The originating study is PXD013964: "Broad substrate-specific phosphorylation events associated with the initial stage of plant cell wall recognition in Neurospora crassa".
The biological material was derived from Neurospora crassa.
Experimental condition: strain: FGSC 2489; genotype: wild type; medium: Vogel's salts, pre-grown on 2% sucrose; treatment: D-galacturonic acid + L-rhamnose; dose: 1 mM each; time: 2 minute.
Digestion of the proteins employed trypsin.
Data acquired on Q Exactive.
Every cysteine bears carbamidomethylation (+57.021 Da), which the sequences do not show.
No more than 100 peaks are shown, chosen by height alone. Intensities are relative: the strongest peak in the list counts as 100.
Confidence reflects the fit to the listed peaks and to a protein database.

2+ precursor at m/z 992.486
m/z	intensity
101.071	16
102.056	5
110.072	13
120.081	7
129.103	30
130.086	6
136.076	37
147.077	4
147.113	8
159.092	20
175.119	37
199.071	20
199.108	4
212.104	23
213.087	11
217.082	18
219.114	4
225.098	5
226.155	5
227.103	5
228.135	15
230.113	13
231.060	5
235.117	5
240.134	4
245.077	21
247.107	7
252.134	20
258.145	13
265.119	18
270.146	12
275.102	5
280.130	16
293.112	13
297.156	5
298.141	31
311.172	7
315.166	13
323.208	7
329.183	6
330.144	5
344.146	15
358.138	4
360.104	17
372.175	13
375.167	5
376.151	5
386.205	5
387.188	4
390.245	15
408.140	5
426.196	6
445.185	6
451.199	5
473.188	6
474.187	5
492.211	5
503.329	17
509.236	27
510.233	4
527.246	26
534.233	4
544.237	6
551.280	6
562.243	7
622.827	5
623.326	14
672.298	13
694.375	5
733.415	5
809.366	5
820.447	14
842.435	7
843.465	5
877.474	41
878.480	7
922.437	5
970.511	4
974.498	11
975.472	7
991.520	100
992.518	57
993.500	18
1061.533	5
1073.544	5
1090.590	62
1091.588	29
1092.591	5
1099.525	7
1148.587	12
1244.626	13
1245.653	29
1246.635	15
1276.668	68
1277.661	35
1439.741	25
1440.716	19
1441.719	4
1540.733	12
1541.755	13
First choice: ESVQTYWVNGSTEISKR
Conf.: 90%
Not ruled out: -
Modifications: none | Chemical formula: C86H134N24O30 | Calculated monoisotopic mass: 1982.9698 Da | Matched intensity: 42% | From protein: Uncharacterized protein (NCU09693, V5IL77) | Position in protein: 6-22 | Organism: Neurospora crassa | Neutral mass: 1982.957 Da | Residues the ladder does not order: E1-S2, V3-T5, V8-N9, T12-E13, S15-K16
Ions assigned: [(1276.668, "y11"), (1090.590, "y10"), (877.474, "y8"), (175.119, "y1"), (136.076, "Imm-Y"), (1277.661, "y11 13C"), (298.141, "b3-H2O"), (1091.588, "y10 13C"), (527.246, "b5-H2O"), (1439.741, "y12"), (159.092, "Imm-W"), (199.071, "b2-H2O"), (217.082, "b2"), (503.329, "y4"), (101.071, "Imm-Q"), (390.245, "y3"), (820.447, "y7"), (315.166, "internal SVQ"), (974.498, "y9-NH3"), (878.480, "y8 13C"), (311.172, "internal VQT-H2O"), (975.472, "b8-H2O"), (426.196, "b4-H2O"), (329.183, "internal VQT"), (1092.591, "y10 13C2"), (102.056, "a1"), (733.415, "y6"), (297.156, "internal SVQ-H2O"), (1073.544, "y10-NH3"), (451.199, "internal TYW")]